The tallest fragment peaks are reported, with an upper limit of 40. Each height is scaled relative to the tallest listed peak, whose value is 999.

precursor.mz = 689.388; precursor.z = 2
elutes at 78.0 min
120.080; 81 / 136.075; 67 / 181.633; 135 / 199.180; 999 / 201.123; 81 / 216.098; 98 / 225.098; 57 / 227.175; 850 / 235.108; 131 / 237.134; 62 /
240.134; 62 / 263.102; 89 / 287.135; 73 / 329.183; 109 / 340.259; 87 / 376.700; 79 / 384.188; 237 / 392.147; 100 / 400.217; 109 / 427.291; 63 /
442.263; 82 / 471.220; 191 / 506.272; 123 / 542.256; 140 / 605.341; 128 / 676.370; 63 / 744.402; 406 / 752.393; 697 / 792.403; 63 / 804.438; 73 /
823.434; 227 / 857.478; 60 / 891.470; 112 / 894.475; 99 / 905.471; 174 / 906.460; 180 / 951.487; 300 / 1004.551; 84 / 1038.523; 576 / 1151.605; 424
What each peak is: 384.19 = y3 | 471.22 = y4 | 542.26 = y5 | 752.39 = y7 | 376.70 = y7 2+ | 823.43 = y8 | 894.48 = y9 | 951.49 = y10 | 1038.52 = y11 | 1151.61 = y12 | 227.18 = b2 | 340.26 = b3 | 427.29 = b4 | 199.18 = a2 | 201.12 = int(LS) | 216.10 = int(SGA) | 225.10 = int(SH) | 237.13 = int(HV) | 240.13 = int(AAP) | 287.14 = int(SGAA) | 329.18 = int(LSGA) | 506.27 = int(PLASH) | 605.34 = int(PLASHV)
Matches: {"IILSGAAPLASHVE": 0.99}
Elemental formula: C62H104N16O19
Monoisotopic mass: 1376.7664 Da
Intensity explained: 74%
Bonds covered: 9 of 13
Observed mass: 1376.761 Da
Termini: one end was not made by the enzyme

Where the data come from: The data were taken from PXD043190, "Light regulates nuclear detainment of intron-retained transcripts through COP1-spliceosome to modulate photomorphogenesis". Sample from Arabidopsis thaliana. Conditions of this sample: genotype: DCS2 overexpression (YFP tag); treatment: immunoprecipitation bait DCS2 (YFP tag). Cleaved with trypsin. The mass spectrometer used was Orbitrap Fusion, with HCD as the fragmentation method.